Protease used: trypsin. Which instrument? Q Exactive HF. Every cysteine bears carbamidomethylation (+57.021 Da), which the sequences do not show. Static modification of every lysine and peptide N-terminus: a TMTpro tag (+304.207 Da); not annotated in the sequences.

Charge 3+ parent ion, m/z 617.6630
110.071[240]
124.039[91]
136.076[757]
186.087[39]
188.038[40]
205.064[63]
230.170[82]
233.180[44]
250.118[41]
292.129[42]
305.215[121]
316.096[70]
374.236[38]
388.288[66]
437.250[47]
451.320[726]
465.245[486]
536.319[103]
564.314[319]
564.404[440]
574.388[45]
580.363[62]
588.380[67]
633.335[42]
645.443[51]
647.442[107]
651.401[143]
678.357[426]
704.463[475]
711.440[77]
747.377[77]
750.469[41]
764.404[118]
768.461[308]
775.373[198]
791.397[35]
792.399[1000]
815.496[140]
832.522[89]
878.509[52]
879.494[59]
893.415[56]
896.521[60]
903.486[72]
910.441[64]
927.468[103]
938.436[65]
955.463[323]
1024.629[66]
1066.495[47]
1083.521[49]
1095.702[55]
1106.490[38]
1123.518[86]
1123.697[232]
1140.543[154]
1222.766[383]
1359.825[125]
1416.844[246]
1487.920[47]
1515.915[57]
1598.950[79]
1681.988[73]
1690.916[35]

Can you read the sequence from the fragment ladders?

A neutral mass of 1849.967 Da follows from the precursor at m/z 617.6630 with charge 3+.

y series | from C-terminus | start H2O + H+ (19.018):
y1 451.320: +432.302 = K(+304.21)
y2 564.404: +113.084 = L/I
y3 711.440: +147.036 = M(+15.99)
y4 768.461: +57.021 = G
y5 896.521: +128.060 = Q
Spacing between the final y ion and MH+: 954.45 = a gap that this step does not resolve

b fragments, read from the N-terminus, starting with one proton (1.007):
b1 465.245: +464.238 = C(+57.02) with the terminal +304.21
b2 564.314: +99.069 = V
b3 678.357: +114.043 = N
b4 792.399: +114.042 = N
b5 955.463: +163.064 = Y
b6 1083.521: +128.058 = Q
b7 1140.543: +57.022 = G
The whole peptide (MH+ - H2O) lies 692.42 above the last b ion, matching a gap that this step does not resolve

Peptide: CVNNYQGM[Oxidation]LK | calculated mass: 1849.968 Da. The masses do not tell L from I, so that choice is not read from the ladders.

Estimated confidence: 0.99
Assigned peaks:
  136.08 Imm-Y
  186.09 internal QG
  205.06 internal GM[Oxidation]
  292.13 internal YQ
  305.22 intact tag
  437.25 a1
  451.32 y1
  465.25 b1
  536.32 a2
  564.31 b2
  564.40 y2
  647.44 y3-CH4SO
  678.36 b3
  704.46 y4-CH4SO
  711.44 y3
  764.40 a4
  768.46 y4
  775.37 b4-NH3
  792.40 b4
  832.52 y5-CH4SO
  879.49 y5-NH3
  896.52 y5
  927.47 a5
  938.44 b5-NH3
  955.46 b5
  1066.50 b6-NH3
  1083.52 b6
  1123.52 b7-NH3
  1140.54 b7